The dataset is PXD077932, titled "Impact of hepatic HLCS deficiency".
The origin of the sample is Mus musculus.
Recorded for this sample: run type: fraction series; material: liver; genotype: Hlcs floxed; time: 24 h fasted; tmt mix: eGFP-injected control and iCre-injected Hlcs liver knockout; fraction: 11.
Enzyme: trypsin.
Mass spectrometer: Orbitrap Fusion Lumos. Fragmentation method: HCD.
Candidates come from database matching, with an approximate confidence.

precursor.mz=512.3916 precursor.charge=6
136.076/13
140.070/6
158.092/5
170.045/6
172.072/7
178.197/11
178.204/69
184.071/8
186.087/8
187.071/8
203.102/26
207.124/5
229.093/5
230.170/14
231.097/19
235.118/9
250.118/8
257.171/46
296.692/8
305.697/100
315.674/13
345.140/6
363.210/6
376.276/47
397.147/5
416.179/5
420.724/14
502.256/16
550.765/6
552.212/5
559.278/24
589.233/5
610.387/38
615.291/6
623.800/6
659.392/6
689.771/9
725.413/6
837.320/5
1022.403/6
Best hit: TENAGDQHGGGGGGGSGAAGGGGGENYDDPHK(+229.16)
Chance of being right: 90%
Molecular formula: C119[13C]4H182N41[15N]O51
Monoisotopic mass: 3068.3044 Da
Explained intensity: 75%
Backbone bonds with an ion: 11 of 31
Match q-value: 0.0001
Protein match: Heterogeneous nuclear ribonucleoprotein L (Hnrnpl, Q8R081)
Taxon: Mus musculus
Labelled peaks: 305.697: y3++ | 376.276: y1 | 257.171: y2++ | 610.387: y3 | 203.102: a2 | 559.278: y7++ | 231.097: b2 | 502.256: y6++ | 420.724: y5++ | 230.170: cleaved tag | 136.076: immonium Y | 235.118: PH internal | 689.771: b17-H2O++ | 187.071: GE internal | 186.087: NA internal | 172.072: GGG internal | 725.413: y4 | 623.800: y8++ | 550.765: y7-NH3++ | 615.291: y8-NH3++ | 345.140: b3 | 363.210: y4++ | 207.124: PH-CO internal | 589.233: b14-H2O++ | 229.093: GGGG internal | 158.092: NA-CO internal | 416.179: b4